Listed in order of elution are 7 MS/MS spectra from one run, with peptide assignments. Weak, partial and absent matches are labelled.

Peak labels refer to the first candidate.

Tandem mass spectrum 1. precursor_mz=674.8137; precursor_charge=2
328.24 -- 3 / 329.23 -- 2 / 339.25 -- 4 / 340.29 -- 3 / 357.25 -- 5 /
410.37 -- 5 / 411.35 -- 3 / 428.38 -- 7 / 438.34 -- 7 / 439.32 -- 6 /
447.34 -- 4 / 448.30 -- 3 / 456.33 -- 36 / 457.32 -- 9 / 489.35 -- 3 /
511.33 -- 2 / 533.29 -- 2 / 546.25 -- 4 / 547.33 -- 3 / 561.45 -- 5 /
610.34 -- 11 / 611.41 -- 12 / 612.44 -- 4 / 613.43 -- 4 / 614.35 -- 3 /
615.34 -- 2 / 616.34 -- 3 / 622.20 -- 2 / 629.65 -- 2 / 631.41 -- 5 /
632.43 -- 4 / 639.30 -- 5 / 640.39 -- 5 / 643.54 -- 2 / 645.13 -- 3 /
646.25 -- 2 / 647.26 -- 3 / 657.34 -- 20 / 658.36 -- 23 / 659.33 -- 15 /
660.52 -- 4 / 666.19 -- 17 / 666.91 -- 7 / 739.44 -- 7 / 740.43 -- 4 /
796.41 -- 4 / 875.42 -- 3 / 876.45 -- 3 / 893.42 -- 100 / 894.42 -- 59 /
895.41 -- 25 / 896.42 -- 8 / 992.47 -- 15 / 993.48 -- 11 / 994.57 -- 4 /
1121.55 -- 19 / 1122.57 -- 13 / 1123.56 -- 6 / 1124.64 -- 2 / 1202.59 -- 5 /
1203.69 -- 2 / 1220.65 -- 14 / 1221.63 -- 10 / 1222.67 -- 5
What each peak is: y4 at 610.34, y6 +GE at 796.41, y7 +P at 893.42, y7(2+) at 447.34, y8 +V at 992.47, y9 +E at 1121.55, y10 +V at 1220.65, b3 +KVE at 357.25, b4 +V at 456.33, y7-H2O at 875.42, b3-H2O at 339.25, b4-H2O at 438.34, a4 at 428.38, precursor-H2O(2+) at 666.19, b4 iso1 at 457.32, y7 iso1 at 894.42, y8 iso1 at 993.48, y9 iso1 at 1122.57, y10 iso1 at 1221.63
Interpretation: KVEVPGEC[Propionamide]C[Carbamidomethyl]EK
Reliability: 75%

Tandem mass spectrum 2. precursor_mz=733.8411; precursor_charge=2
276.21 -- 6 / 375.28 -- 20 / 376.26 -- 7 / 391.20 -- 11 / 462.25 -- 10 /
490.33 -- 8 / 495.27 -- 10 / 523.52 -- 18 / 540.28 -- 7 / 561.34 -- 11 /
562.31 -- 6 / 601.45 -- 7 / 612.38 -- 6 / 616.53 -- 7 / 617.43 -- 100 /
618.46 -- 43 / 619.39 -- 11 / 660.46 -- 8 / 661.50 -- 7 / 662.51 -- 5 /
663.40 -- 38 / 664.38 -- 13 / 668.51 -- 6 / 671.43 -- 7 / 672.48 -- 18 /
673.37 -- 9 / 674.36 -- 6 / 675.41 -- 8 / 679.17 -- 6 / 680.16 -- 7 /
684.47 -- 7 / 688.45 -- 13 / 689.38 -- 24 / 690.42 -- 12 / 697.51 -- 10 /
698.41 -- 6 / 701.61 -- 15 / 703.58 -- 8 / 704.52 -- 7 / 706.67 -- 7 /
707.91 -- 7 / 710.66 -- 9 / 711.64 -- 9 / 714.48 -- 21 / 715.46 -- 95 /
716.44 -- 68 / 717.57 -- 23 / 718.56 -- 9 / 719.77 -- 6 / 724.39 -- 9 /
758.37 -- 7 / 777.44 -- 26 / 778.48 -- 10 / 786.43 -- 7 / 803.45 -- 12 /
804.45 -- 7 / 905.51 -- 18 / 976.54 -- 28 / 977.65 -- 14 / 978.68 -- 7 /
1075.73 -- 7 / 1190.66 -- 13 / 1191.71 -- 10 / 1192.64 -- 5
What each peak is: y2 +EK at 276.21, y3 +V at 375.28, y5 +ED at 619.39, y6 +P at 716.44, y9 +VM[Oxidation]L at 1075.73, b3 +MVC[Carbamidomethyl] at 391.20, b10 at 1190.66, y5-H2O at 601.45, a4 at 462.25, y8 or b8 at 976.54, precursor-H2O(2+) at 724.39, y3 iso1 at 376.26, y6 iso1 at 717.57, b10 iso1 at 1191.71
Interpretation: MVC[Carbamidomethyl]VM[Oxidation]LPEDVEK with an M+1 precursor
Reliability: 98%

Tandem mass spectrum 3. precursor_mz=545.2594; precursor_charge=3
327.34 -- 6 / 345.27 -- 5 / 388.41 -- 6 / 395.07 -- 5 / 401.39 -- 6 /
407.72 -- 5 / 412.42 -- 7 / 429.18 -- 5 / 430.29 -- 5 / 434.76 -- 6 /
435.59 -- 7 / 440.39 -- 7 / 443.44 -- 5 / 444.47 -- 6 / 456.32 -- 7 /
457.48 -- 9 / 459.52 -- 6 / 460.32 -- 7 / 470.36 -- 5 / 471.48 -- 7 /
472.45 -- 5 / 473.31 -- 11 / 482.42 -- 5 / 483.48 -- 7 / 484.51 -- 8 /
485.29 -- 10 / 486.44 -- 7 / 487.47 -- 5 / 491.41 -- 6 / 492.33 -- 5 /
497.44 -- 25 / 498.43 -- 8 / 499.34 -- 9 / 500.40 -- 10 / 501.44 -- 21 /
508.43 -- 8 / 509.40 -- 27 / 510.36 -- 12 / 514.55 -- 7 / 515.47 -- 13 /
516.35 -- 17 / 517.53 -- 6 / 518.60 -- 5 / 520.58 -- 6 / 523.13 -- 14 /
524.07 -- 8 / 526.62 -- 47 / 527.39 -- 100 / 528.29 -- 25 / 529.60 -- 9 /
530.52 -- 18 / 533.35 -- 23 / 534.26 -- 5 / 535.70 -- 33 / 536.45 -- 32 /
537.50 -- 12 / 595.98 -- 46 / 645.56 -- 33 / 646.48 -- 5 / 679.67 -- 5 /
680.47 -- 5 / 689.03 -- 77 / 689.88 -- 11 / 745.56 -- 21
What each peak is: y10(2+) at 595.98, y11(2+) +V at 645.56, y12(2+) +S at 689.03, y13(2+) +L at 745.56, y13(3+) at 497.44, y14(3+) +S at 526.62, b4 at 345.27, a6 at 473.31
Interpretation: GSLSVGDKDHMC[Propionamide]SVK
Reliability: 40%

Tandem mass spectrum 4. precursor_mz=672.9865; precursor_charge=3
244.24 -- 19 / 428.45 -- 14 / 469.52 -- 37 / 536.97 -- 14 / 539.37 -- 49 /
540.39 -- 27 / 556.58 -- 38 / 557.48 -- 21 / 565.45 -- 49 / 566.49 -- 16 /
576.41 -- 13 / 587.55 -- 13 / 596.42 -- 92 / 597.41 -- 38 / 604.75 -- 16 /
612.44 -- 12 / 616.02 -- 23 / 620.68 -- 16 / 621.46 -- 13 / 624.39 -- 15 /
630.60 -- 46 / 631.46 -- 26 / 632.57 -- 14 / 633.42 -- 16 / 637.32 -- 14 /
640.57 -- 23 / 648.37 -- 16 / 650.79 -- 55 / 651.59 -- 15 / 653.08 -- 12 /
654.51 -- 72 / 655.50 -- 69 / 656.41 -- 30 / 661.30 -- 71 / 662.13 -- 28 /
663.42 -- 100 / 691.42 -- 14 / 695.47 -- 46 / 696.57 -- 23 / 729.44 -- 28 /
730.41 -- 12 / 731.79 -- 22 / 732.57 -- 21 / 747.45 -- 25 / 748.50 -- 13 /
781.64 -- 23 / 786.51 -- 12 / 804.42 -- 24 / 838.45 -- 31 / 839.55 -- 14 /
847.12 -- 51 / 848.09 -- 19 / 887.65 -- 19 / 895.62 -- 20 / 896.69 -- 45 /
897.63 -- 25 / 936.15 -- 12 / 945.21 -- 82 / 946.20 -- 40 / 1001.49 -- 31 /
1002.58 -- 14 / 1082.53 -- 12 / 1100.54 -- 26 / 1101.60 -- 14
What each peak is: y2 +PK at 244.24, y5 +TNC[Propionamide] at 633.42, y9(2+) at 596.42, y12(2+) +IGT at 731.79, y13(2+) +V at 781.64, y14(2+) +M at 847.12, y15(2+) +V at 896.69, y16(2+) +P at 945.21, y16(3+) at 630.60, b11(2+) or b16(3+) at 624.39, b15(2+) or y15-H2O(2+) at 887.65, b16(2+) or y16-H2O(2+) at 936.15
Interpretation: KPVMVIGTC[Carbamidomethyl]TC[Carbamidomethyl]HTNC[Propionamide]PK
Reliability: 70%

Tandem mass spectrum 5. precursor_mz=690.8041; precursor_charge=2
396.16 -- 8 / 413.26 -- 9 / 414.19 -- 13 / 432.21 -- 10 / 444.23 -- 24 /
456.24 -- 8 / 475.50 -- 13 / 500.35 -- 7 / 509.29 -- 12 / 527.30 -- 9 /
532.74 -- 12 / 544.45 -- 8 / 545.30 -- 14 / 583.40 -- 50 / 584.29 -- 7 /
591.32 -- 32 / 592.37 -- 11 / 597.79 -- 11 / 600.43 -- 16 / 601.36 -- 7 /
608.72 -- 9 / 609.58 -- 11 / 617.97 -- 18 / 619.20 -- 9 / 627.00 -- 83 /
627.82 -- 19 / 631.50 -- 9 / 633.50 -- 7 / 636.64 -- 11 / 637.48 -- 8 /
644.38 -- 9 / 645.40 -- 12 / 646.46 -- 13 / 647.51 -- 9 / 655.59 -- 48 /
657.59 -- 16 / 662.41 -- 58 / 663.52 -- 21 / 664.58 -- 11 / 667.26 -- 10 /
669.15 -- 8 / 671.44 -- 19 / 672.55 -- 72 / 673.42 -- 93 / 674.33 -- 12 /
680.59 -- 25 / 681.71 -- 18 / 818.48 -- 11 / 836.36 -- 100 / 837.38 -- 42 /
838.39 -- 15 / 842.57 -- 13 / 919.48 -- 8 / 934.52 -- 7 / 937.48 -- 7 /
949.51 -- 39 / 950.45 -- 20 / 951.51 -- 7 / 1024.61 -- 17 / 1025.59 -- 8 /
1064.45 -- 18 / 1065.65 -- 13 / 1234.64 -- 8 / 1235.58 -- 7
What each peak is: y3 +C[Carbamidomethyl]HK at 444.23, y4 +F at 591.32, y5 +A at 662.41, y6 +C[Propionamide] at 836.36, y7 +I at 949.51, y7(2+) at 475.50, y8 +D at 1064.45, y8(2+) at 532.74, y9(2+) +T at 583.40, y10(2+) +S at 627.00, b5 at 432.21, b6 +I at 545.30, b9 +C[Propionamide]AF at 937.48, y5-H2O at 644.38, b5-H2O at 414.19, b6-H2O at 527.30, b9-H2O at 919.48, b11(2+) or y10-H2O(2+) at 617.97, y4 iso1 at 592.37, y5 iso1 at 663.52, y6 iso1 at 837.38, y7 iso1 at 950.45, y8 iso1 at 1065.65
Interpretation: GASTDIC[Propionamide]AFC[Carbamidomethyl]HK
Reliability: 75%

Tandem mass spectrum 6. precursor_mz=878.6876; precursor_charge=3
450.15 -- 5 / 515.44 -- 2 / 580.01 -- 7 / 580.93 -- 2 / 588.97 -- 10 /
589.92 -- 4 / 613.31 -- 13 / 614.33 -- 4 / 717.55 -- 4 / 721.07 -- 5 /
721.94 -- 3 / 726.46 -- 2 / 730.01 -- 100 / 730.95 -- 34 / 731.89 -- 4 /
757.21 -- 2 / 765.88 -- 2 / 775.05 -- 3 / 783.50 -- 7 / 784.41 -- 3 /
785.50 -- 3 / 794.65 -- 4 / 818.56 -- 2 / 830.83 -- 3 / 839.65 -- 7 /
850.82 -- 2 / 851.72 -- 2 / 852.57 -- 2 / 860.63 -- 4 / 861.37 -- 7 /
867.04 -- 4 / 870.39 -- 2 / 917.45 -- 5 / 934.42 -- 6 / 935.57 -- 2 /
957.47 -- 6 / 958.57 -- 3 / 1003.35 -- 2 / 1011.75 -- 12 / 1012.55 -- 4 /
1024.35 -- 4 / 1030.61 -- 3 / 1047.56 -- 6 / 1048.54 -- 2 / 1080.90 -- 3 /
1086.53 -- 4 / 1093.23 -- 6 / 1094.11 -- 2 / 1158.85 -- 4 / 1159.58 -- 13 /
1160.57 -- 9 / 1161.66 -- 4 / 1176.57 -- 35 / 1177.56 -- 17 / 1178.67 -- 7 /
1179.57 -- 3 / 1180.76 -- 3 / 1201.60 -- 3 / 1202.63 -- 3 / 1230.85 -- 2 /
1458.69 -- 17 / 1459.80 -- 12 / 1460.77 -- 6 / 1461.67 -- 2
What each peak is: none
Interpretation: unidentified

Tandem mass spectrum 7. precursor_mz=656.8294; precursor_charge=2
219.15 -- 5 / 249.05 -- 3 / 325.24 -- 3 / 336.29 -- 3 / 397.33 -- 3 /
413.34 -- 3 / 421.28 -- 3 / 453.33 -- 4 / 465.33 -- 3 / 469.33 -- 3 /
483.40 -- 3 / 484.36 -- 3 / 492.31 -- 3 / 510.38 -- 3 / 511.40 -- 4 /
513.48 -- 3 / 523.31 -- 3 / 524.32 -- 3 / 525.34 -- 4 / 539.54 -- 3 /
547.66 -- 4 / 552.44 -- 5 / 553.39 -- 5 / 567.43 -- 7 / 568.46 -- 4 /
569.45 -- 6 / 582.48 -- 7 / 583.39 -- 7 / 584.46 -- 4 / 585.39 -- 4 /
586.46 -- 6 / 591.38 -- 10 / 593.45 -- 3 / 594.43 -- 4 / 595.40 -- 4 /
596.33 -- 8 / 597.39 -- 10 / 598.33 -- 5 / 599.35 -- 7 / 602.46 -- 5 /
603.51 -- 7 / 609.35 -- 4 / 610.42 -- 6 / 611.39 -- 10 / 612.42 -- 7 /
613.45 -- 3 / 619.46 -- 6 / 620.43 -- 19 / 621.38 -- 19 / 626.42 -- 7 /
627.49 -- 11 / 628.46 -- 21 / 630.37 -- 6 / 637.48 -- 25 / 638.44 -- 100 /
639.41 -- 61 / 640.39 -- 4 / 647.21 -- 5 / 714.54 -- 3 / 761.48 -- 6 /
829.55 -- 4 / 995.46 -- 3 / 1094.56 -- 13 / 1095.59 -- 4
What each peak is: y2 +SL at 219.15, y4 +FV at 465.33, y5 +S at 552.44, y7 +YN at 829.55, b4 at 484.36, b5 +Y at 647.21, b6 +N at 761.48, b8 +SF at 995.46, b9 +V at 1094.56, b5-NH3 at 630.37, b9 iso1 at 1095.59
Interpretation: NIQQYNSFVSL
Reliability: 85%

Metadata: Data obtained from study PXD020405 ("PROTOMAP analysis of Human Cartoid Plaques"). Sample species: Homo sapiens. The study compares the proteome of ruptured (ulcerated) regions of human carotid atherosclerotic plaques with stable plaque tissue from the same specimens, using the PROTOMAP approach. Enzymatic digestion was performed using trypsin. How were the ions fragmented? By CID. Fragments were measured at unit resolution, so match them within 0.5 m/z.